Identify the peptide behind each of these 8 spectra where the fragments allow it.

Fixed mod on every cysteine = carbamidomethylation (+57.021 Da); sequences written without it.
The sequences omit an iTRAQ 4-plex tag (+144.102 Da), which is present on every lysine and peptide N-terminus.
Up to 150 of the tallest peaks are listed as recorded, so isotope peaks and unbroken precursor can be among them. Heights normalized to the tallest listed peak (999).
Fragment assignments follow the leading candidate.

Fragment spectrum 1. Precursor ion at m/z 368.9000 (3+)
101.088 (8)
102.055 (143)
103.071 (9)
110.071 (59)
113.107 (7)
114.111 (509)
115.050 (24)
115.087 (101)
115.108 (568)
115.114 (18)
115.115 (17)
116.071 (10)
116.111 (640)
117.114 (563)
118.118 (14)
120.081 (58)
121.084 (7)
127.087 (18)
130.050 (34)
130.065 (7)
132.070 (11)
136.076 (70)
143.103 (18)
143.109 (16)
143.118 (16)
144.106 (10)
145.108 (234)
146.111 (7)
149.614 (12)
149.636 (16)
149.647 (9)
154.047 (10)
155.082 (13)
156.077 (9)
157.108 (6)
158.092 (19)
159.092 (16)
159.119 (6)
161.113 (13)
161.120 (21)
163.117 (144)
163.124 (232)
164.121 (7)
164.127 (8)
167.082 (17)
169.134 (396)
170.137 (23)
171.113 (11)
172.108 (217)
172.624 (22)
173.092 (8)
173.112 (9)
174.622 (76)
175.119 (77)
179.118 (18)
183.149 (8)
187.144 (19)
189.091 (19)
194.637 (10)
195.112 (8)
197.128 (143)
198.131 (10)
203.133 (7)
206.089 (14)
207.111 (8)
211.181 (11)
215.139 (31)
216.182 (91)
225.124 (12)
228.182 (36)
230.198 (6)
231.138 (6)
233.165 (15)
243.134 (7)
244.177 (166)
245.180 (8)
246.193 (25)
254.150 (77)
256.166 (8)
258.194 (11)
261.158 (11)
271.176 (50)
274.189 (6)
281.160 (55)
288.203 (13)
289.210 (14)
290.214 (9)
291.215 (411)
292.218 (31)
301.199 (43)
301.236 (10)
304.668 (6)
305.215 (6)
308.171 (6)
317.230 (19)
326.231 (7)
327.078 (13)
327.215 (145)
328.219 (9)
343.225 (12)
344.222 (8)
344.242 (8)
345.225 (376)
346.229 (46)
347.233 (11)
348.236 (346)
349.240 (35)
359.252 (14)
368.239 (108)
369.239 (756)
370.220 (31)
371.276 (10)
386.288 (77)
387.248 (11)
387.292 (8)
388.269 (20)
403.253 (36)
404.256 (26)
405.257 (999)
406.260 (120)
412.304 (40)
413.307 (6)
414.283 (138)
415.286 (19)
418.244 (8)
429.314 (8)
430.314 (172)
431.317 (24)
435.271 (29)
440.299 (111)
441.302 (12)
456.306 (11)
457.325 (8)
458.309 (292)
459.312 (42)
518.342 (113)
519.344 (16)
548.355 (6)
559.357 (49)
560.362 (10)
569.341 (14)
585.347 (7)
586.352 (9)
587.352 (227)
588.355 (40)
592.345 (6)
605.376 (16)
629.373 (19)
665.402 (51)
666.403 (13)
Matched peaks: y1 +K 291.215; y2 +G 348.236; y2++ 174.622; y3 +G 405.257; y3++ 203.133; y4 +L 518.342; b1 +V 244.177; b2 +T 345.225; b3 +L 458.309; b4 +E 587.352; y1-NH3 274.189; y3-H2O 387.248; y5-H2O 629.373; b2-H2O 327.215; b3-H2O 440.299; b4-H2O 569.341; a1 216.182; a2 317.230; a3 430.314; a4 559.357; int(GG) 115.050; int(LG-CO) 143.118; int(LG) 171.113; int(TL-CO) 187.144; int(TL-H2O) 197.128; int(TL) 215.139; int(LE-H2O) 225.124; int(LE) 243.134; imm. E 102.055; intact tag 145.108; reporter ion 114.111; reporter ion 115.108; reporter ion 115.114; reporter ion 115.115; reporter ion 116.111; reporter ion 117.114; reporter ion 13C 118.118; intact tag 13C 146.111; int(TL-H2O) 13C 198.131; b1 13C 245.180; y1 13C 292.218; b2-H2O 13C 328.219; b2 13C 346.229; b2 13C2 347.233; y2 13C 349.240; y3 13C 406.260; a3 13C 431.317; b3-H2O 13C 441.302; b3 13C 459.312; y4 13C 519.344; a4 13C 560.362; b4 13C 588.355
Shortlist:
1. VTLELGGK (probable)
2. LSLELGGK (unlikely)

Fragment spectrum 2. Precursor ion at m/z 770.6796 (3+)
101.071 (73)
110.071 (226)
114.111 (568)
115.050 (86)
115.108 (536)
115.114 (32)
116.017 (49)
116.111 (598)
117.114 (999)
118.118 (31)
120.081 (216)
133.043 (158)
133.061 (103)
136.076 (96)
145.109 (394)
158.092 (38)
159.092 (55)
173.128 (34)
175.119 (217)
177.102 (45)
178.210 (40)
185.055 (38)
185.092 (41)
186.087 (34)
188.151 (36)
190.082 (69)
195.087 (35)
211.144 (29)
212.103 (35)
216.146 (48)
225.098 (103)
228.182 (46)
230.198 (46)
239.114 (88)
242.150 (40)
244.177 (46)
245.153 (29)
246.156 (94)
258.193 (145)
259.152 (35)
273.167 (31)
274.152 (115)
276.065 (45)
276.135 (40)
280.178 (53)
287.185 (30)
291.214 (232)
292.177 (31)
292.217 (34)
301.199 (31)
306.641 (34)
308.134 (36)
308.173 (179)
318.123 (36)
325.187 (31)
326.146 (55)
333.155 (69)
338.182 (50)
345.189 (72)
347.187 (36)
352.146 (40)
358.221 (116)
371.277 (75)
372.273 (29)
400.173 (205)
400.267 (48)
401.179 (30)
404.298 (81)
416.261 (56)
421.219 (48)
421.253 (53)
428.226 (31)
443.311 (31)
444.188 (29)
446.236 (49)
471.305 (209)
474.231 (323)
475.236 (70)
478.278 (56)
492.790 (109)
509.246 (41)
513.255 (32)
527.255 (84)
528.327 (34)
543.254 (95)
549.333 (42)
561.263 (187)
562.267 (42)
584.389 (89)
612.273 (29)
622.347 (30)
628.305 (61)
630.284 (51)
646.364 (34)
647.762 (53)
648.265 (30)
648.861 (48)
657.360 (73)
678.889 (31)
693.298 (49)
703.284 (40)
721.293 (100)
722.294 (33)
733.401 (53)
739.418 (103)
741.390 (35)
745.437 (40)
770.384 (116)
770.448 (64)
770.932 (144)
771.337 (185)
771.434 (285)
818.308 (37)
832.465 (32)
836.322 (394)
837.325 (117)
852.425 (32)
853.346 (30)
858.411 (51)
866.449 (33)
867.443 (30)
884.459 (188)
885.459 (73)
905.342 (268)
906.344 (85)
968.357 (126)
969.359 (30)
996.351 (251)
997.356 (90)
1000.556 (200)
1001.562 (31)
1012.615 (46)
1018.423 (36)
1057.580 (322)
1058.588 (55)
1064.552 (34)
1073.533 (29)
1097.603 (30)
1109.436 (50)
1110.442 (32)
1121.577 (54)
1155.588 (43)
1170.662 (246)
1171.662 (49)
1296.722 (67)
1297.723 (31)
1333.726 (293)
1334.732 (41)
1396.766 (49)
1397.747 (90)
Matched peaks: y2 +GG 133.061; y3 +G 190.082; y6 +HSL 527.255; y7 +T 628.305; y8 +L 741.390; y11 +GFQ 1073.533; b1 +E 274.152; b2 +A 345.189; b3 +E 474.231; b4 +S 561.263; b5 +C 721.293; b6 +D 836.322; b7 +C 996.351; b8 +L 1109.436; y2-H2O 115.050; y6-H2O 509.246; y9-NH3 852.425; b4-H2O 543.254; b5-H2O 703.284; b6-H2O 818.308; a1 246.156; a3 446.236; a5 693.298; a7 968.357; int(THS-H2O) 308.134; int(THS) 326.146; int(QGF) 333.155; int(HSL) 338.182; imm. Q 101.071; imm. H 110.071; imm. F 120.081; imm. C(cam) 133.043; intact tag 145.109; reporter ion 114.111; reporter ion 115.108; reporter ion 115.114; reporter ion 116.111; reporter ion 117.114; reporter ion 13C 118.118; b3 13C 475.236; b4 13C 562.267; b5 13C 722.294; b6 13C 837.325; a7 13C 969.359; b7 13C 997.356; b8 13C 1110.442
Shortlist:
1. EAESCDCLQGFQLTHSLGGG (confident)

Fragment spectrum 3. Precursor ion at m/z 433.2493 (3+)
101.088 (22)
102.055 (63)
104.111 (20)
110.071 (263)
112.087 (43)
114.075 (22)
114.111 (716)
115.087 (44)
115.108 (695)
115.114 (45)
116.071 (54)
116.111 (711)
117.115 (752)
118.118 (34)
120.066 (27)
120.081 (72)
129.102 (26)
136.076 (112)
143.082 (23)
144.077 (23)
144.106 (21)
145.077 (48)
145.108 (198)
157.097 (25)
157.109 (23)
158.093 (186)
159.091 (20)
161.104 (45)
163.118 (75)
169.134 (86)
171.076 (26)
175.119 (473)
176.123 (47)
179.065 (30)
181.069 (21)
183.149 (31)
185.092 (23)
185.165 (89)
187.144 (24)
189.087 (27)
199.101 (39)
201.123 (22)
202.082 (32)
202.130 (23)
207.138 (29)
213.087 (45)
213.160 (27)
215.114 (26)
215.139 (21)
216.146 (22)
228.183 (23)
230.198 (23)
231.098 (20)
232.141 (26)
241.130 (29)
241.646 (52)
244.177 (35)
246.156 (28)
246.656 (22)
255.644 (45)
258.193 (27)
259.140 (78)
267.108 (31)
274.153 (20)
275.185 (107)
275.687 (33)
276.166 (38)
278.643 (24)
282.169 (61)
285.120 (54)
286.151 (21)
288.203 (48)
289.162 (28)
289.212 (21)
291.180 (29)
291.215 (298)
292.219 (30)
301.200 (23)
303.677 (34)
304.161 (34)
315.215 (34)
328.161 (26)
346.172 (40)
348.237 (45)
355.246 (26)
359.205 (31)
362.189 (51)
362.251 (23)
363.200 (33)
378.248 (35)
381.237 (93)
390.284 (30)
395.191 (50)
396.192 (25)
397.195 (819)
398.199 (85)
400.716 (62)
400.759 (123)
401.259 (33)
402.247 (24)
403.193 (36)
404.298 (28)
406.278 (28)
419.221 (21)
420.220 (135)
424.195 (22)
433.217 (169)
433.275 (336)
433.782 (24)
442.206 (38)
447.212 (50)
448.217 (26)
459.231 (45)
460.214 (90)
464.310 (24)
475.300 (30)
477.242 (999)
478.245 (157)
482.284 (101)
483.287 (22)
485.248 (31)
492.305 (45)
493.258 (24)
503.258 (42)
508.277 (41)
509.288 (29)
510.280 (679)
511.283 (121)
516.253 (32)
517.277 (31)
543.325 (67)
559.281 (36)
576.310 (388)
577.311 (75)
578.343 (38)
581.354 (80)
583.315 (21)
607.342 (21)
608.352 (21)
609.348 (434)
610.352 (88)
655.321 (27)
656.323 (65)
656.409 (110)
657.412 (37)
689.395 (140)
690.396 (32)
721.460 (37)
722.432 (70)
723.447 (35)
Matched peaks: y1 +R 175.119; y2 +T 276.166; y3 +S 363.200; y4 +G 420.220; y5 +G 477.242; y6 +V 576.310; y7 +L 689.395; b1 +H 282.169; b2 +D 397.195; b2++ 199.101; b3 +I 510.280; b3++ 255.644; b4 +V 609.348; b5 +L 722.432; y1-H2O 157.109; y1-NH3 158.093; y2-NH3 259.140; y3-NH3 346.172; y4-NH3 403.193; y5-H2O 459.231; y5-NH3 460.214; y6-NH3 559.281; b6-H2O++ 402.247; a3 482.284; a4 581.354; int(VG-CO) 129.102; int(VG) 157.097; int(ST-H2O) 171.076; int(IV-CO) 185.165; int(ST) 189.087; int(GGS) 202.082; int(IV) 213.160; imm. H 110.071; imm. R-NH3 112.087; intact tag 145.108; reporter ion 114.111; reporter ion 115.108; reporter ion 115.114; reporter ion 116.111; reporter ion 117.115; reporter ion 13C 118.118; y1 13C 176.123; b2 13C 398.199; y5 13C 478.245; a3 13C 483.287; b3 13C 511.283; y6 13C 577.311; b4 13C 610.352; y7 13C 690.396
Shortlist:
1. HDIVLVGGSTR (possible)
2. HDLVLVGGSTR (possible)

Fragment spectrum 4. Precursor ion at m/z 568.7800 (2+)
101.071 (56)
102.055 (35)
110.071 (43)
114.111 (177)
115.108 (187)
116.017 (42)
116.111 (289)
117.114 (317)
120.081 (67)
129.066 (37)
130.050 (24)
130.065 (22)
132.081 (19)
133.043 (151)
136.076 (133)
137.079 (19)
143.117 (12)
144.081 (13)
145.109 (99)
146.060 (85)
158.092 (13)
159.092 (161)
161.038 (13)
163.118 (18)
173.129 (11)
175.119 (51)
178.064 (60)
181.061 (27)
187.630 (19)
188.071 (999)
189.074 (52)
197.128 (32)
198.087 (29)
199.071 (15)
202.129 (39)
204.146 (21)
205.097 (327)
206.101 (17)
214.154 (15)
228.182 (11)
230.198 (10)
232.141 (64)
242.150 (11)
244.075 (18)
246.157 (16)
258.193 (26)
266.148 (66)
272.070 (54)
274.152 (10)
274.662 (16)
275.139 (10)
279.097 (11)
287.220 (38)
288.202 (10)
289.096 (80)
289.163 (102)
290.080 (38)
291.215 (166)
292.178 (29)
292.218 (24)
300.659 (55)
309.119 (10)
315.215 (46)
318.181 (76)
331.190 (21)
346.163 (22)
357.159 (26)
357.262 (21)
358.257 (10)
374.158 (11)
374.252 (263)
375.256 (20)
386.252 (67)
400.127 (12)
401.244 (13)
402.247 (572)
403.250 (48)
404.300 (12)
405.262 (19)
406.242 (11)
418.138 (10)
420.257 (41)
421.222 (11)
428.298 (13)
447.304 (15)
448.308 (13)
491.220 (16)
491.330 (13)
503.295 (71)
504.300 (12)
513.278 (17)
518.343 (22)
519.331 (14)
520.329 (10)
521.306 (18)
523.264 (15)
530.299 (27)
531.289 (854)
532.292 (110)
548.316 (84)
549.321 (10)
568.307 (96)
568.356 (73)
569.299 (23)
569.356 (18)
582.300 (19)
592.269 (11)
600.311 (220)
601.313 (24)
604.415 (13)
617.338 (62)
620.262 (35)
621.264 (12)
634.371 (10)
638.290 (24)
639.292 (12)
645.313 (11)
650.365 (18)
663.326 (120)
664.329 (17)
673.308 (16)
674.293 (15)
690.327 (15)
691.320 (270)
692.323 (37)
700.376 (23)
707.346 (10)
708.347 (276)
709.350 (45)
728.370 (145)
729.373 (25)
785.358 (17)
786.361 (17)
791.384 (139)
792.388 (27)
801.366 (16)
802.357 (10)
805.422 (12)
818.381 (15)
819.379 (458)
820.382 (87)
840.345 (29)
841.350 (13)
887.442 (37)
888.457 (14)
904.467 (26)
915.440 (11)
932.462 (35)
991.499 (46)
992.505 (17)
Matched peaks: y1 +W 205.097; y2 +L 318.181; b1 +S 232.141; b2 +G 289.163; b3 +I 402.247; b4 +E 531.289; b5 +C 691.320; b6 +Q 819.379; b7 +L 932.462; b4-H2O 513.278; b5-H2O 673.308; b6-H2O 801.366; b6-NH3 802.357; b7-NH3 915.440; a1 204.146; a3 374.252; a4 503.295; a5 663.326; a6 791.384; a7 904.467; int(QL-CO) 214.154; int(QL) 242.150; int(EC-H2O) 272.070; int(CQ) 289.096; int(EC) 290.080; int(ECQ-H2O) 400.127; int(ECQ) 418.138; imm. Q 101.071; imm. E 102.055; imm. C(cam) 133.043; imm. W 159.092; intact tag 145.109; reporter ion 114.111; reporter ion 115.108; reporter ion 116.111; reporter ion 117.114; y1 13C 206.101; a3 13C 375.256; b3 13C 403.250; a4 13C 504.300; b4 13C 532.292; a5 13C 664.329; b5 13C 692.323; a6 13C 792.388; b6 13C 820.382
Shortlist:
1. SGIECQLW (confident)

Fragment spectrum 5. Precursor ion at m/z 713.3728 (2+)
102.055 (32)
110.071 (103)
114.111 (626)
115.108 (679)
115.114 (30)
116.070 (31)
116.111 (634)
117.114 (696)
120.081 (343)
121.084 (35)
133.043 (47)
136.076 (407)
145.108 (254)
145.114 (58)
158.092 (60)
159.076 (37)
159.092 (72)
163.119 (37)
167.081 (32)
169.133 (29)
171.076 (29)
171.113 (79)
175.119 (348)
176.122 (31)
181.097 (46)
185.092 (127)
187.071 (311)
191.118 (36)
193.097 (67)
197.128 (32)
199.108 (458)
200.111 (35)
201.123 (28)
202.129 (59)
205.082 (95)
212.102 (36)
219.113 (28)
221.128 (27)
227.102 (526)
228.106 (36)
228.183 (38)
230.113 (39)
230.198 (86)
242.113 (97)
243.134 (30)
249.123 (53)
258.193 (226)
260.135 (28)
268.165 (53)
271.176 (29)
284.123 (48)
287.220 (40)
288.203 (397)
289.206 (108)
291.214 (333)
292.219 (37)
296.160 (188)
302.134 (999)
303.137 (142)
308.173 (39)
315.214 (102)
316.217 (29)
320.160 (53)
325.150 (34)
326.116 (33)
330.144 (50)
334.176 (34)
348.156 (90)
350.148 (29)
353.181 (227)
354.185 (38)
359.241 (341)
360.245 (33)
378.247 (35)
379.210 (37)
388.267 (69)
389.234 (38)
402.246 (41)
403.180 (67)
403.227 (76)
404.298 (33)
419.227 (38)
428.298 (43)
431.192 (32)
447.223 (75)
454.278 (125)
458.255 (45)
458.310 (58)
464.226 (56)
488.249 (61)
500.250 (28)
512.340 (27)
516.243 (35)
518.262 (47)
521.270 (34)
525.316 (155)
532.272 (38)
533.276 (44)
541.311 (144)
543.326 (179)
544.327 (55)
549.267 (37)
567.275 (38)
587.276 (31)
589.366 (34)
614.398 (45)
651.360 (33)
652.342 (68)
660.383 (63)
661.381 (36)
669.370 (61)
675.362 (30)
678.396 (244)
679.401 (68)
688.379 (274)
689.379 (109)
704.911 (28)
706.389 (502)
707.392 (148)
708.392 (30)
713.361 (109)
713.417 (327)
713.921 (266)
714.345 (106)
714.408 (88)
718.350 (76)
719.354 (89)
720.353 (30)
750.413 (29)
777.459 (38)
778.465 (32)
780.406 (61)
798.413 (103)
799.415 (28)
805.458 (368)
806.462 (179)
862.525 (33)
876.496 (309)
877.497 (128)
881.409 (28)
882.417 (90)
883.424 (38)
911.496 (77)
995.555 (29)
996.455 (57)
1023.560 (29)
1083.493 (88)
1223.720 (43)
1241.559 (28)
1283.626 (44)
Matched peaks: y2 +EG 205.082; y3 +P 302.134; y4 +T 403.180; b1 +I 258.193; b2 +T 359.241; b4 +PS 543.326; b5 +Y 706.389; b6 +V 805.458; b7 +A 876.496; b8 +F 1023.560; y2-H2O 187.071; y3-H2O 284.123; b4-H2O 525.316; b5-H2O 688.379; a1 230.198; a3 428.298; a5 678.396; a6 777.459; int(PS-H2O) 167.081; int(VA) 171.113; int(TP-H2O) 181.097; int(PS) 185.092; int(AF-CO) 191.118; int(TP) 199.108; int(AF) 219.113; int(FT-CO) 221.128; int(PE) 227.102; int(FT) 249.123; int(AFT) 320.160; int(PSY-H2O) 330.144; int(YVA) 334.176; int(PSY) 348.156; int(VAFT) 419.227; int(PSYV) 447.223; int(PSYVA) 518.262; imm. E 102.055; imm. F 120.081; imm. Y 136.076; intact tag 145.108; reporter ion 114.111; reporter ion 115.108; reporter ion 115.114; reporter ion 116.111; reporter ion 117.114; imm. F 13C 121.084; int(TP) 13C 200.111; int(PE) 13C 228.106; y3 13C 303.137; b2 13C 360.245; b4 13C 544.327; a5 13C 679.401; b5-H2O 13C 689.379; b5 13C 707.392; b5 13C2 708.392; a6 13C 778.465; b6 13C 806.462; b7 13C 877.497
Shortlist:
1. ITPSYVAFTPEG (confident)

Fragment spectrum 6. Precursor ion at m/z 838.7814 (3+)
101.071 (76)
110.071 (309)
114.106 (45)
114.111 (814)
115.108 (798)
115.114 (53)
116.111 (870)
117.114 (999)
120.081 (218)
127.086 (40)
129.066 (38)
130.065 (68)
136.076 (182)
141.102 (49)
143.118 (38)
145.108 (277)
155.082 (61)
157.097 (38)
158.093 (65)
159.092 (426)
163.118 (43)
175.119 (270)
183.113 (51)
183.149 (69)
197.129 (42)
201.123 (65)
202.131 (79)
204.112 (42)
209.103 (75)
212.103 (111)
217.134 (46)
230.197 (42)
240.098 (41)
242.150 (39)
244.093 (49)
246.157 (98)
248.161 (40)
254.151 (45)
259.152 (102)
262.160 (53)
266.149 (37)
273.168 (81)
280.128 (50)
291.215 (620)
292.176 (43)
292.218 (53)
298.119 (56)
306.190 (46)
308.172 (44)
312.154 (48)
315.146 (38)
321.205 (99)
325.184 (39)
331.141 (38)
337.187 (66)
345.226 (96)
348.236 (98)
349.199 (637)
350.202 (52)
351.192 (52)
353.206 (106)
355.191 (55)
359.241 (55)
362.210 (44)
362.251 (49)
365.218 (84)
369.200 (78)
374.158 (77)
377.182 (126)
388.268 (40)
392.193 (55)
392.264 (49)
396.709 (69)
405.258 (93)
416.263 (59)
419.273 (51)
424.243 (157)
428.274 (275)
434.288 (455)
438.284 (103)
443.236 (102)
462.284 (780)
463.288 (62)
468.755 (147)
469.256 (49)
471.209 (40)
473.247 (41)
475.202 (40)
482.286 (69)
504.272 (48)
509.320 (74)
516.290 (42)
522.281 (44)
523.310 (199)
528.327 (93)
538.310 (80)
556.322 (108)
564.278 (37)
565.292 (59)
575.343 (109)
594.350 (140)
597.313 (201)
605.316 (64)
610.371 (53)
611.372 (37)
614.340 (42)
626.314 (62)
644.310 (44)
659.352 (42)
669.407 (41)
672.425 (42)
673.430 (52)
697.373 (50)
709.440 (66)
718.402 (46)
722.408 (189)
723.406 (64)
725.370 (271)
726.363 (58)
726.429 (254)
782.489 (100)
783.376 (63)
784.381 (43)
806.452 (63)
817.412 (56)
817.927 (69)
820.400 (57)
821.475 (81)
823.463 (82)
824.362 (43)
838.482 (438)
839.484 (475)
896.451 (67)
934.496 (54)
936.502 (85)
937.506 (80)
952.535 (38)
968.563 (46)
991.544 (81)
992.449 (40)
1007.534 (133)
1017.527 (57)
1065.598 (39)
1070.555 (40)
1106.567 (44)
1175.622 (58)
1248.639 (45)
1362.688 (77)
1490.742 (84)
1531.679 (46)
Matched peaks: y1 +K 291.215; y2 +H 428.274; y3 +F 575.343; y5 +TF 823.463; y16+++ 697.373; b2 +AH 353.206; b3 +A 424.243; b4 +V 523.310; b4++ 262.160; b5 +A 594.350; b6 +Q 722.408; b7 +V 821.475; b8 +D 936.502; b8++ 468.755; b9 +A 1007.534; b9++ 504.272; b10++ +W 597.313; b12++ +QQ 725.370; y6-NH3 934.496; int(AVA) 242.150; int(HAV) 308.172; int(QTF) 377.182; imm. Q 101.071; imm. H 110.071; imm. F 120.081; imm. W 159.092; intact tag 145.108; reporter ion 114.106; reporter ion 114.111; reporter ion 115.108; reporter ion 115.114; reporter ion 116.111; reporter ion 117.114; y1 13C 292.218; b8++ 13C 469.256; b6 13C 723.406; b8 13C 937.506
Shortlist:
1. AHAVAQVDAWQQLQTFFHK as its M+1 isotope (confident)

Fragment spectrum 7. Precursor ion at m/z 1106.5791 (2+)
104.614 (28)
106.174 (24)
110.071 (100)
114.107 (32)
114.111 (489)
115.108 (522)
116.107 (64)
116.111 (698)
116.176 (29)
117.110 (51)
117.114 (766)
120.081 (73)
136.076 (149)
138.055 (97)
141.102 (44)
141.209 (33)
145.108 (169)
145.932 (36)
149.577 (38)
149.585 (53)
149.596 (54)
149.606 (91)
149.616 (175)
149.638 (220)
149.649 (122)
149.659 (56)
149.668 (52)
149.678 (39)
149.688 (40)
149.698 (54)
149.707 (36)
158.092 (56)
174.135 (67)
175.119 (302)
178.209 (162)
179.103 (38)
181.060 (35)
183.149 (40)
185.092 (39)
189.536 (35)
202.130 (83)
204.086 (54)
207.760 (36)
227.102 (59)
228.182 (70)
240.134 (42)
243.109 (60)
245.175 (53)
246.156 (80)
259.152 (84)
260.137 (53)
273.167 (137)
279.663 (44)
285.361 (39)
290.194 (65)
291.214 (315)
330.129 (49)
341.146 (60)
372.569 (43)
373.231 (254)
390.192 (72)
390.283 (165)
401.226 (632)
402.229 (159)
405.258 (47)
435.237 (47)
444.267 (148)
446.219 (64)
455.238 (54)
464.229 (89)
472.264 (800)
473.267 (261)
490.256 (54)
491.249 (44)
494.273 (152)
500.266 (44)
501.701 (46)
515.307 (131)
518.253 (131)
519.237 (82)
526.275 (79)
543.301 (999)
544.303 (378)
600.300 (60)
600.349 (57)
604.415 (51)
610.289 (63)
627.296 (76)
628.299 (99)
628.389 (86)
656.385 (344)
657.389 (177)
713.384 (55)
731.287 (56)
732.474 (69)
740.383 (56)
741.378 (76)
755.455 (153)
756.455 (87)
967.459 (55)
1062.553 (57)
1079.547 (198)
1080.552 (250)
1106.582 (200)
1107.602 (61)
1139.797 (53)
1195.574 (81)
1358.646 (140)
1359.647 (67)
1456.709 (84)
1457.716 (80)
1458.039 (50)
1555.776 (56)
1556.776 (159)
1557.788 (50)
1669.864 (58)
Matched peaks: y1 +R 175.119; y2 +A 246.156; y4 +TF 494.273; y9 1079.547; y12 +VYD 1456.709; y13 +V 1555.776; b1 +G 202.130; b2 +A 273.167; b3 +Q 401.226; b4 +A 472.264; b5 +A 543.301; b6 +I 656.385; b7 +V 755.455; y1-NH3 158.092; b4-NH3 455.238; b5-NH3 526.275; a1 174.135; a2 245.175; a3 373.231; a4 444.267; a5 515.307; a6 628.389; int(NQ) 243.109; int(VYDI) 491.249; imm. F 120.081; imm. Y 136.076; intact tag 145.108; reporter ion 114.107; reporter ion 114.111; reporter ion 115.108; reporter ion 116.107; reporter ion 116.111; reporter ion 117.110; reporter ion 117.114; b3 13C 402.229; b4 13C 473.267; b5 13C 544.303; b6 13C 657.389; b7 13C 756.455; y9 13C 1080.552; y12 13C 1457.716; y13 13C 1556.776; y13 13C2 1557.788
Shortlist:
1. GAQAAIVVYDITNQETFAR as its M+1 isotope (probable)

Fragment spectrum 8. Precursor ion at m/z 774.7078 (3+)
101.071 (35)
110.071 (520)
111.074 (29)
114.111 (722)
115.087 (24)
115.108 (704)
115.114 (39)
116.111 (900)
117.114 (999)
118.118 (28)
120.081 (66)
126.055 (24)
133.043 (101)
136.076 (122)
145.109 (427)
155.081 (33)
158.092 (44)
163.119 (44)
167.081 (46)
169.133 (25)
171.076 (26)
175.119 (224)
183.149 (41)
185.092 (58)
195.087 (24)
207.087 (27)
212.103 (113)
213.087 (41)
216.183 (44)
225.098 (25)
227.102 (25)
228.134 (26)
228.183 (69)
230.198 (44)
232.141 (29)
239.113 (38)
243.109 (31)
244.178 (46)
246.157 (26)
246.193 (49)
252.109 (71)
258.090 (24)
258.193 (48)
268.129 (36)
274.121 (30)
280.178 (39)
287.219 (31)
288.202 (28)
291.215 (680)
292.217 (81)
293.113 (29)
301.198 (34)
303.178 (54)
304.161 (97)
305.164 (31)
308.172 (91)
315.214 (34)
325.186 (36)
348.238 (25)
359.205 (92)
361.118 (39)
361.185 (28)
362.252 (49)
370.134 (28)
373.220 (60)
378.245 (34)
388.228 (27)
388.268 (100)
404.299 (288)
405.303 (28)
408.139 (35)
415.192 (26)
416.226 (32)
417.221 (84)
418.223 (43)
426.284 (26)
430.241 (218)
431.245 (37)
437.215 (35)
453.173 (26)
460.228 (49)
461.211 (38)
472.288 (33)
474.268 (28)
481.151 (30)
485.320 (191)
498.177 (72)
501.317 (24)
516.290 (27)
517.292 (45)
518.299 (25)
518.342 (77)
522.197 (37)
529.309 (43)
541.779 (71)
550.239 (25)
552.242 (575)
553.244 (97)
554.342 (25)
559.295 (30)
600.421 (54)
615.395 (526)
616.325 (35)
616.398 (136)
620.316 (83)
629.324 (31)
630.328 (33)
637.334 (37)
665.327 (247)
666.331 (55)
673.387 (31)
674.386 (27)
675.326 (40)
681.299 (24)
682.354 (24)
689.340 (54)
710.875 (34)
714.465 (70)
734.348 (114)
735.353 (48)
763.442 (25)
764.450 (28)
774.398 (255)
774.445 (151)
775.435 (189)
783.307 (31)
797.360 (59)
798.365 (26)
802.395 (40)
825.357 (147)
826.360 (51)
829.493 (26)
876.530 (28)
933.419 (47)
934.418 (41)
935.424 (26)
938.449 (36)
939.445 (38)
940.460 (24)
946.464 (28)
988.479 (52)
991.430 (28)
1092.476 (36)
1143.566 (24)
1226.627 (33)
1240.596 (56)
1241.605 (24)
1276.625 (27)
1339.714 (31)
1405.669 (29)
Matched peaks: y1 +K 291.215; y2 +I 404.299; y3 +N 518.342; y4 +P 615.395; y5 +V 714.465; y6 +D 829.493; b1 +Y 308.172; b2 +E 437.215; b3 +D 552.242; b4 +I 665.327; b5 +C 825.357; b10++ 681.299; y3-NH3 501.317; b7-H2O 991.430; b8-H2O 1092.476; a1 280.178; a4 637.334; a5 797.360; int(PS-H2O) 167.081; int(PS) 185.092; int(PN) 212.103; int(NI) 228.134; int(TH) 239.113; int(HN) 252.109; int(CP) 258.090; int(IC) 274.121; int(PNI) 325.186; int(NMD) 361.118; int(HNMD) 498.177; imm. H 110.071; imm. C(cam) 133.043; imm. Y 136.076; intact tag 145.109; reporter ion 114.111; reporter ion 115.108; reporter ion 115.114; reporter ion 116.111; reporter ion 117.114; imm. H 13C 111.074; reporter ion 13C 118.118; y1 13C 292.217; y2 13C 405.303; b3 13C 553.244; y4 13C 616.398; b4 13C 666.331; a5 13C 798.365; b5 13C 826.360
Shortlist:
1. YEDICPSTHNMDVPNIK as its M+1 isotope (probable)
2. YEDICPSTHN(+0.98)MDVPNIK (unlikely)

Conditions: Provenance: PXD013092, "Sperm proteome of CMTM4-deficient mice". The sample material stems from Mus musculus. Sample conditions: material: sperm; itraq mix: Cmtm4 knockout and wild type. Proteolytic enzyme: trypsin. Acquisition was done on Q Exactive.